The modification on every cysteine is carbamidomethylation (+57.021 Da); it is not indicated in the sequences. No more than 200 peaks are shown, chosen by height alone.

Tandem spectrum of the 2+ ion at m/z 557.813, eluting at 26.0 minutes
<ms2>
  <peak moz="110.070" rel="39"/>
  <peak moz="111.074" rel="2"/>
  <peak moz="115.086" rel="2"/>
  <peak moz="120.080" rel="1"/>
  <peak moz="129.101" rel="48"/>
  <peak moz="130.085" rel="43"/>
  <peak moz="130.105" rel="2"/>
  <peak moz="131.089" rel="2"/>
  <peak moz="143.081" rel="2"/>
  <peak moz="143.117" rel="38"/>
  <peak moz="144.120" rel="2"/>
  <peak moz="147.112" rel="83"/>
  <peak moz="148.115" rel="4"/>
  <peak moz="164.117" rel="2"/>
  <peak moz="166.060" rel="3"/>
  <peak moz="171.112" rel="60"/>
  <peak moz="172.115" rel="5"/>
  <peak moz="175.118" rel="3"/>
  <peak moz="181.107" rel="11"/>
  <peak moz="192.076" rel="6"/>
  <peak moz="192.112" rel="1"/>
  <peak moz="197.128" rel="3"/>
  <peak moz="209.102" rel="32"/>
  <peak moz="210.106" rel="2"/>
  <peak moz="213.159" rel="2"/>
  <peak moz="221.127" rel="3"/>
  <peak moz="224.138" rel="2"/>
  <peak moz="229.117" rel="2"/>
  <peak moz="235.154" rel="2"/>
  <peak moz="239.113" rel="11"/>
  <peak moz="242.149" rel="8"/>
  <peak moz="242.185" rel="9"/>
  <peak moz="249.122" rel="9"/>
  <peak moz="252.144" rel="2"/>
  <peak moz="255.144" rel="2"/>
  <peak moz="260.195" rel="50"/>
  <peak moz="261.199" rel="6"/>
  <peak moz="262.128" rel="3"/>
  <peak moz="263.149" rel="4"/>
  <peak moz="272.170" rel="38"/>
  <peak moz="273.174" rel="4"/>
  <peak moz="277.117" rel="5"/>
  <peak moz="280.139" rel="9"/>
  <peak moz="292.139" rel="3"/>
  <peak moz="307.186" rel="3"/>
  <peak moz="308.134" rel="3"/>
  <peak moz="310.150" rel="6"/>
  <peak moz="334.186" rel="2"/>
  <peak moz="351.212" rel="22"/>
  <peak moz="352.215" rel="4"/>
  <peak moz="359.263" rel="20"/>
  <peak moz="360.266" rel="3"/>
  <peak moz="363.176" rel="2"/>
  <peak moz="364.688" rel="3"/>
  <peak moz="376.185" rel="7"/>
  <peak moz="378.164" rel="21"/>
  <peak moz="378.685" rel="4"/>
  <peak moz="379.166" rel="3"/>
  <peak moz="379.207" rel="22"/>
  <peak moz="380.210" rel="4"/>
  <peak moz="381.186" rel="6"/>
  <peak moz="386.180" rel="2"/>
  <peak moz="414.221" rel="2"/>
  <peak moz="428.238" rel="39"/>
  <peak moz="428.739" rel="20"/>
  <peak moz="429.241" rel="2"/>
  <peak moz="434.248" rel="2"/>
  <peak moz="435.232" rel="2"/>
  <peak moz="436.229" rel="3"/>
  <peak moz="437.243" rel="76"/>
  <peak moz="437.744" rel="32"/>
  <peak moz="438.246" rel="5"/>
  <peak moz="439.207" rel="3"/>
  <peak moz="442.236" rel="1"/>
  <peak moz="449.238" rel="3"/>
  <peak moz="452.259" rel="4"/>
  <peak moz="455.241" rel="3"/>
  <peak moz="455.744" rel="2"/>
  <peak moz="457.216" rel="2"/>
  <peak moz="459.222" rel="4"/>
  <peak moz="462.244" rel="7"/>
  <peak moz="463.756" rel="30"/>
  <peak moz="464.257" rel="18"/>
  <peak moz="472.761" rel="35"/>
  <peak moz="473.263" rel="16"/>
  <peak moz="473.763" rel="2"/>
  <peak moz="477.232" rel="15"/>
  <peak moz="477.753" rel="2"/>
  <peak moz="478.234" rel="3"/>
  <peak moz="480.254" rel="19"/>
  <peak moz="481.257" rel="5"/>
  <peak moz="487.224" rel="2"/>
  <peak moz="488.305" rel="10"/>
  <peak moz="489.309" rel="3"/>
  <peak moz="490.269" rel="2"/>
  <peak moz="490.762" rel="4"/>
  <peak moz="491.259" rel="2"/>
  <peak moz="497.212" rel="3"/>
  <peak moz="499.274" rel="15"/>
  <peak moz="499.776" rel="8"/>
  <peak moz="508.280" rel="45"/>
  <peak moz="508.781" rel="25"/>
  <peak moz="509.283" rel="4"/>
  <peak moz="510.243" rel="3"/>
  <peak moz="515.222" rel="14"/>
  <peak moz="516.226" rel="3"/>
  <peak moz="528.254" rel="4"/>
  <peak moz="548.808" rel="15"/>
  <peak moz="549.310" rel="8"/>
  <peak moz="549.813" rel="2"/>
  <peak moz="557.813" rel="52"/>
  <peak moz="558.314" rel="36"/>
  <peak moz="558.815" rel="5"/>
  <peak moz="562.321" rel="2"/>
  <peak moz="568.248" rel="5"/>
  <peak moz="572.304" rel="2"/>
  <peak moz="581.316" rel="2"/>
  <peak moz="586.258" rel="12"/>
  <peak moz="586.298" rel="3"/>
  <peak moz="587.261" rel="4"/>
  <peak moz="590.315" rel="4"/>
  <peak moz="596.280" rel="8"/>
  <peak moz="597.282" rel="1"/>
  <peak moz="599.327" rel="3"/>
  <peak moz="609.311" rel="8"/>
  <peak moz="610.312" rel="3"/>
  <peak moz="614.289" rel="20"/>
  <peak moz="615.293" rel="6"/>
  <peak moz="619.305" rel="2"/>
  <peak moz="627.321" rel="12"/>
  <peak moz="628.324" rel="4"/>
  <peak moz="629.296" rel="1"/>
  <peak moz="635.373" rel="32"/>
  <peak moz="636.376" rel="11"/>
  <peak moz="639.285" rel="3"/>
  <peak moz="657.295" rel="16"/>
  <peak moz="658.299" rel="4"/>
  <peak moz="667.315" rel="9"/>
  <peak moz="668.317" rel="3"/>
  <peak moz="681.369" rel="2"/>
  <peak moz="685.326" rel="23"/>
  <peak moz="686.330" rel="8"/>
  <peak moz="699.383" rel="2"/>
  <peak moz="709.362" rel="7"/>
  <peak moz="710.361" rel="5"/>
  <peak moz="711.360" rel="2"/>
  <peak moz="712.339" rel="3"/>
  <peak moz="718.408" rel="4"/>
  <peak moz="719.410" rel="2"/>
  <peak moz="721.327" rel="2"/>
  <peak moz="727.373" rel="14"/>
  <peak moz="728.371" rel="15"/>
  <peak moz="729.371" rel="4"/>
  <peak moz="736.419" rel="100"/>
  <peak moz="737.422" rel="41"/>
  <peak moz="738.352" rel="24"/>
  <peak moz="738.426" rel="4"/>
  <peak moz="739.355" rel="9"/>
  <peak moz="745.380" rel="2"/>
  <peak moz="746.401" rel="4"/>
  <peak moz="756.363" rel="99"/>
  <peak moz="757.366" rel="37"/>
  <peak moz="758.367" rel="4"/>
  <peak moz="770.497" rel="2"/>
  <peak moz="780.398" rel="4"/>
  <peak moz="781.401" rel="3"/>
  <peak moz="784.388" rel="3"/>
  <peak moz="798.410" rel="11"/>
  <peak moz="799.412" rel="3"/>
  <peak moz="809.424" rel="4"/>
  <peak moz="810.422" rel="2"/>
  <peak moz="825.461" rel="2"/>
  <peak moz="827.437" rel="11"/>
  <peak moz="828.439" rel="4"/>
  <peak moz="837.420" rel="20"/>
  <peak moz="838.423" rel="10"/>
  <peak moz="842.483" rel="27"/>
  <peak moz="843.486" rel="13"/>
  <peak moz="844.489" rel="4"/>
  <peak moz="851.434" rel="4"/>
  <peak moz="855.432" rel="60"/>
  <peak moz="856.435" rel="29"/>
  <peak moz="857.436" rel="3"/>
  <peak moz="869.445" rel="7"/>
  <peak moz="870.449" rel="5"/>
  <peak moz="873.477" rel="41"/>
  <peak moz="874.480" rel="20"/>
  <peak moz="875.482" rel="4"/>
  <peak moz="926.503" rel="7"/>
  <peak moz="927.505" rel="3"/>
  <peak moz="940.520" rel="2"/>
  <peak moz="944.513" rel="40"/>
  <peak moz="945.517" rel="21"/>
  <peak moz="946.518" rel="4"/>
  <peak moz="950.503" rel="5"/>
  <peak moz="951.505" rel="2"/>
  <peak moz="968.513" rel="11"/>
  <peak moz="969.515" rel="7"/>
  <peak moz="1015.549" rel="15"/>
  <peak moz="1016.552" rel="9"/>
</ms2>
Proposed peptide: VAAHTFEVLK (firm, 99%)
Formula: C52H83N13O14; Theoretical neutral mass: 1113.6182 Da; Intensity explained: 83%; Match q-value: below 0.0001; From protein: Hypothetical lipoprotein (Fjoh_2300, A5FHJ6); Observed mass: 1113.611 Da; Stretches of unproven order: none
Ions assigned:
736.419  y6+
756.363  b7+
147.112  y1+
437.243  y7++
171.112  b2+
855.432  b8+
557.813  precursor++
260.195  y2+
129.101  y1-H2O+
508.280  y9++
130.085  y1-NH3+
873.477  y7+
737.422  y6+ isotope
944.513  y8+
110.070  imm(H)
428.238  y7-H2O++
143.117  a2+
757.366  b7+ isotope
558.314  precursor++ isotope
472.761  y8++
209.102  AH internal
635.373  y5+
437.744  y7++ isotope
463.756  y8-H2O++
856.435  b8+ isotope
508.781  y9++ isotope
738.352  b7-H2O+
379.207  b4+
351.212  a4+
945.517  y8+ isotope
378.164  TFE internal
837.420  b8-H2O+
359.263  y3+
428.739  y7-H2O++ isotope
874.480  y7+ isotope
480.254  b5+
464.257  y8-H2O++ isotope
473.263  y8++ isotope
728.371  a7+
1015.549  y9+
548.808  precursor-H2O++
477.232  TFEV internal
499.274  y9-H2O++
515.222  HTFE internal
627.321  b6+
239.113  HT internal
181.107  AH-CO internal
827.437  a8+
968.513  b9+
636.376  y5+ isotope
838.423  b8-H2O+ isotope
488.305  y4+
280.139  AAH internal
242.185  y2-H2O+
739.355  b7-H2O+ isotope
1016.552  y9+ isotope
249.122  TF internal
609.311  b6-H2O+
549.310  precursor-H2O++ isotope
499.776  y9-H2O++ isotope
242.149  b3+
376.185  FEV internal
462.244  b5-H2O+
926.503  y8-H2O+
969.515  b9+ isotope
310.150  AHT internal
381.186  AAHT internal
261.199  y2+ isotope
558.815  precursor++ 2nd isotope
481.257  b5+ isotope
950.503  b9-H2O+
438.246  y7++ 2nd isotope
277.117  FE internal
172.115  b2+ isotope
738.426  y6+ 2nd isotope
758.367  b7+ 2nd isotope
378.685  b7++
628.324  b6+ isotope
718.408  y6-H2O+
380.210  b4+ isotope
509.283  y9++ 2nd isotope
352.215  a4+ isotope
729.371  a7+ isotope
828.439  a8+ isotope
452.259  a5+
148.115  y1+ isotope
875.482  y7+ 2nd isotope
946.518  y8+ 2nd isotope
927.505  y8-H2O+ isotope
610.312  b6-H2O+ isotope
516.226  HTFE internal isotope
360.266  y3+ isotope
857.436  b8+ 2nd isotope
221.127  TF-CO internal
478.234  TFEV internal isotope
599.327  a6+
379.166  TFE internal isotope
489.309  y4+ isotope
292.139  AHT-H2O internal
429.241  y7-H2O++ 2nd isotope
130.105  y1-H2O+ isotope
144.120  a2+ isotope
951.505  b9-H2O+ isotope
473.763  y8++ 2nd isotope
719.410  y6-H2O+ isotope
131.089  y1-NH3+ isotope
386.180  HTF internal
457.216  AHTF internal
115.086  AA-CO internal
549.813  precursor-H2O++ 2nd isotope
143.081  AA internal
229.117  EV internal
111.074  imm(H) isotope
940.520  a9+
224.138  b3-H2O+
213.159  VL internal
210.106  AH internal isotope
120.080  imm(F)

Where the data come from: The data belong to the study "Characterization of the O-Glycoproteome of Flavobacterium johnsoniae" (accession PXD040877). Sample organism: Flavobacterium johnsoniae UW101. Sample conditions: strain: UW101; material: soluble fraction; extract: SDS-PAGE gel bands, trypsin digest. For digestion, trypsin was used. Acquired on Orbitrap Fusion Lumos.